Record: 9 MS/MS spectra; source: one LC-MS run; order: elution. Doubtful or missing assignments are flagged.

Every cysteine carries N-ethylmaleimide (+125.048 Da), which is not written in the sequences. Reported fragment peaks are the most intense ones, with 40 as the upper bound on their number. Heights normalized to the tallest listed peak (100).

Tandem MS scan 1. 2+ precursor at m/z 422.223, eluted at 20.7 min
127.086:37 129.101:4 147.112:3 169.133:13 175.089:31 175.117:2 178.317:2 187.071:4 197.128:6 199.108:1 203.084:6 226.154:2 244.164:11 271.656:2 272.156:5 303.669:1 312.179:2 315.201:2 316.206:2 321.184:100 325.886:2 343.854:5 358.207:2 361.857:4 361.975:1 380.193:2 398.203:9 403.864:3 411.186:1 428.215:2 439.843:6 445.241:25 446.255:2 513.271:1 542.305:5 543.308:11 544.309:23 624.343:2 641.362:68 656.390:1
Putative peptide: AMPVSNPK
Conf.: 0.95
Next best: none in contention
Cleavages seen: 6 of 7
Order taken from the database: A1-M2
Labelled peaks: 129.10 [y1-H2O], 147.11 [y1], 169.13 [int. PV-CO], 175.09 [a2], 197.13 [int. PV], 203.08 [b2], 226.15 [y2-H2O], 244.16 [y2], 312.18 [y6-H2O++], 321.18 [y6++], 358.21 [y3], 398.20 [int. PVSN], 428.22 [y4-NH3], 445.24 [y4], 544.31 [y5], 641.36 [y6]

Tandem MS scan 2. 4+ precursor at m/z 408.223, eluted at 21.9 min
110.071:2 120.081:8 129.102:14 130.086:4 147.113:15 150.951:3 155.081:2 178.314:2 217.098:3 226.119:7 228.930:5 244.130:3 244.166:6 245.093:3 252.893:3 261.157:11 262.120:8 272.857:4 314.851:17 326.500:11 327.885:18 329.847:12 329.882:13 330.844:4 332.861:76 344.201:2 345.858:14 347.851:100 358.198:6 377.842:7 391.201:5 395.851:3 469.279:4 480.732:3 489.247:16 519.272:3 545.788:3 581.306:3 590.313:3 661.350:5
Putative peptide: RRHGAHFDLAPQPK
Conf.: 0.90
Next best: none in contention
Cleavages seen: 6 of 13
Order taken from the database: R1-H6, F7-D8, P11-Q12
Labelled peaks: 110.07 [imm(H)], 120.08 [imm(F)], 129.10 [y1-H2O], 130.09 [y1-NH3], 147.11 [y1], 244.17 [y2], 326.50 [b8+++], 358.20 [b6++], 469.28 [y4], 480.73 [b8-NH3++], 489.25 [b8++], 545.79 [b9++], 581.31 [b10++]

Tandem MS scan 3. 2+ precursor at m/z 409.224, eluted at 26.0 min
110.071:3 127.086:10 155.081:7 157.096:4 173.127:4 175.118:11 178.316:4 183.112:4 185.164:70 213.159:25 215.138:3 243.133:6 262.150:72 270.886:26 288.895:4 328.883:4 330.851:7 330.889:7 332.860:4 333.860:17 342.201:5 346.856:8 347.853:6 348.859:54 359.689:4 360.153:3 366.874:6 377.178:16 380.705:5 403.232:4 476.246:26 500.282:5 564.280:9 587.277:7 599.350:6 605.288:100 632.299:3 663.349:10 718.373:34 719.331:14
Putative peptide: VLEVDSR
Conf.: 0.95
Next best: none in contention
Cleavages seen: 6 of 6
Order taken from the database: none
Labelled peaks: 175.12 [y1], 185.16 [a2], 213.16 [b2], 215.14 [int. LE-CO], 243.13 [int. LE], 262.15 [y2], 342.20 [b3], 359.69 [y6++], 360.15 [y3-NH3], 377.18 [y3], 476.25 [y4], 587.28 [y5-H2O], 605.29 [y5], 718.37 [y6]

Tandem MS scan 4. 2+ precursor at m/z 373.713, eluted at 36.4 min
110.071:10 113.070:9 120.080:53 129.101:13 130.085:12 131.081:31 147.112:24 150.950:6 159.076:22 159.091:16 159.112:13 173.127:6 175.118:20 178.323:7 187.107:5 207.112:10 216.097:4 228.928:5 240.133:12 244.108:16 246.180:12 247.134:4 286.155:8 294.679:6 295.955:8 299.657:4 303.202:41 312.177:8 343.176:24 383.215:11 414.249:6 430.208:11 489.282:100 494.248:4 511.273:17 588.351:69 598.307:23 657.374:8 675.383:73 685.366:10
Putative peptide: ASVWGVK
Conf.: 0.98
Next best: none in contention
Cleavages seen: 6 of 6
Order taken from the database: none
Labelled peaks: 129.10 [y1-H2O], 130.09 [y1-NH3], 131.08 [a2], 147.11 [y1], 159.08 [b2], 159.09 [imm(W)], 159.11 [int. SV-CO], 187.11 [int. SV], 240.13 [b3-H2O], 244.11 [int. WG], 246.18 [y2], 286.16 [int. VW], 294.68 [y5++], 303.20 [y3], 343.18 [int. VWG], 430.21 [int. SVWG], 489.28 [y4], 588.35 [y5], 657.37 [y6-H2O], 675.38 [y6]

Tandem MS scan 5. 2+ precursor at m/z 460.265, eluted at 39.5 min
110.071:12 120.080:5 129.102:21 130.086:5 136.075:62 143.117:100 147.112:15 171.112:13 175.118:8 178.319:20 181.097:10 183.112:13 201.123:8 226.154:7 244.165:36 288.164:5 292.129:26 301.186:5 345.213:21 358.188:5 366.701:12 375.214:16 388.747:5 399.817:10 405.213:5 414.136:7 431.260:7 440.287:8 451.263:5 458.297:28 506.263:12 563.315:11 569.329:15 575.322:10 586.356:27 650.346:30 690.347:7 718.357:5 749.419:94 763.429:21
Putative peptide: GIYQITPK
Conf.: 0.98
Next best: none in contention
Cleavages seen: 6 of 7
Order taken from the database: G1-I2
Labelled peaks: 129.10 [y1-H2O], 130.09 [y1-NH3], 136.08 [imm(Y)], 143.12 [a2], 147.11 [y1], 171.11 [b2], 226.15 [y2-H2O], 244.17 [y2], 292.13 [int. YQ], 345.21 [y3], 366.70 [y6-NH3++], 375.21 [y6++], 405.21 [int. IYQ], 440.29 [y4-H2O], 451.26 [parent-H2O++], 458.30 [y4], 506.26 [int. YQIT], 569.33 [y5-NH3], 575.32 [b5], 586.36 [y5], 749.42 [y6]

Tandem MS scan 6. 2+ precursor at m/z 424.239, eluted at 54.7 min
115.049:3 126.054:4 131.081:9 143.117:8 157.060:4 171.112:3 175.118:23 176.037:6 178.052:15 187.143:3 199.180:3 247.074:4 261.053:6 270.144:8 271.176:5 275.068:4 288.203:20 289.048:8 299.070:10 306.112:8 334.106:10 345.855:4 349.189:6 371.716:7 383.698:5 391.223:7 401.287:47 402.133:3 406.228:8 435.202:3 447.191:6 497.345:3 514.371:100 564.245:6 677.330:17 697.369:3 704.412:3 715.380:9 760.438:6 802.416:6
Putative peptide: MDSLLIR
Conf.: 0.75
Next best: something else (confidence 0.25)
Labelled peaks: 175.12 [y1], 247.07 [b2], 271.18 [y2-NH3], 288.20 [y2], 306.11 [a3], 334.11 [b3], 401.29 [y3], 447.19 [b4], 497.35 [y4-NH3], 514.37 [y4]

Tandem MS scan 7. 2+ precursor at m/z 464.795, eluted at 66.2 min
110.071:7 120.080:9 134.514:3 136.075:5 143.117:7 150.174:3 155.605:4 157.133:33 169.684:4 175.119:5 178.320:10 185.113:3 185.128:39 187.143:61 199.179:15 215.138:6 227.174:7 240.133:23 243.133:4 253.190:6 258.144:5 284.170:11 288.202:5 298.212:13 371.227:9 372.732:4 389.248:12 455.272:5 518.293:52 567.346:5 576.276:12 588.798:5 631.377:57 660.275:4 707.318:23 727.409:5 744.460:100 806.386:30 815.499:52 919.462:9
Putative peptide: IALLETLR
Conf.: 0.99
Next best: none in contention
Cleavages seen: 7 of 7
Order taken from the database: none
Labelled peaks: 157.13 [a2], 175.12 [y1], 185.13 [b2], 187.14 [int. TL-CO], 199.18 [int. LL-CO], 215.14 [int. TL], 227.17 [int. LL], 243.13 [int. LE], 288.20 [y2], 298.21 [b3], 372.73 [y6++], 389.25 [y3], 518.29 [y4], 631.38 [y5], 744.46 [y6], 815.50 [y7]

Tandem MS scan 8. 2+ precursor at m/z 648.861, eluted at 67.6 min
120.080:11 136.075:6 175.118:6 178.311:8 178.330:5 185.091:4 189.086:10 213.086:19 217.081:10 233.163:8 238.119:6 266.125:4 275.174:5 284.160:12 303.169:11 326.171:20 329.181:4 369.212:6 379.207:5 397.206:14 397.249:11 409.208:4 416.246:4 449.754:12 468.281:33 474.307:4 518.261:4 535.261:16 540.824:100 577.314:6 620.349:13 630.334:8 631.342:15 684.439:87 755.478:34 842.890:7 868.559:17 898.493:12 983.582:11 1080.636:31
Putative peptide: SEPDLAPISVIR
Conf.: 0.99
Next best: none in contention
Cleavages seen: 7 of 11
Order taken from the database: S1-E2, P7-I8, S9-I11
Labelled peaks: 175.12 [y1], 185.09 [int. PD-CO], 189.09 [a2], 213.09 [int. PD], 217.08 [b2], 326.17 [int. PDL], 369.21 [int. APIS], 397.21 [int. PDLA], 474.31 [y4], 540.82 [y10++], 684.44 [y6], 755.48 [y7], 868.56 [y8], 983.58 [y9], 1080.64 [y10]

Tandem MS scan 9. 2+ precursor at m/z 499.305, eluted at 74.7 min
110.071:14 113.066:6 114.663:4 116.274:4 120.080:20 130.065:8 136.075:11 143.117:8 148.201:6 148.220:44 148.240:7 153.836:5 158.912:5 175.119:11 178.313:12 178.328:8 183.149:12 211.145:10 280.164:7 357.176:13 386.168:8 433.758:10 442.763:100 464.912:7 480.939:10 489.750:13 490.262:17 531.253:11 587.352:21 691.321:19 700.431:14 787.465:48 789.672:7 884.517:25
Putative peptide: LPSLAEVLR
Conf.: 0.90
Next best: none in contention
Cleavages seen: 5 of 8
Order taken from the database: A5-L8
Labelled peaks: 175.12 [y1], 183.15 [a2], 211.15 [b2], 280.16 [b3-H2O], 433.76 [y8-H2O++], 442.76 [y8++], 587.35 [y5], 700.43 [y6], 787.47 [y7], 884.52 [y8]

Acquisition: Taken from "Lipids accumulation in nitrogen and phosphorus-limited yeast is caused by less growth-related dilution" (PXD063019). Organisms in this study: Yarrowia lipolytica and Rhodotorula toruloides. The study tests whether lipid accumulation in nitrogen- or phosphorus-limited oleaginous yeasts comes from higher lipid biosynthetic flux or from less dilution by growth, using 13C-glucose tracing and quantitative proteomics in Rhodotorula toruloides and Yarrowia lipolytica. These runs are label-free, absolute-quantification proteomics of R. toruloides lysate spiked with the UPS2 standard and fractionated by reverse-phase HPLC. Sample details: strain: IFO0880; material: cells; method: label-free data-dependent acquisition, Orbitrap Fusion Lumos. Proteolysis was carried out with trypsin. The method of fragmentation was HCD.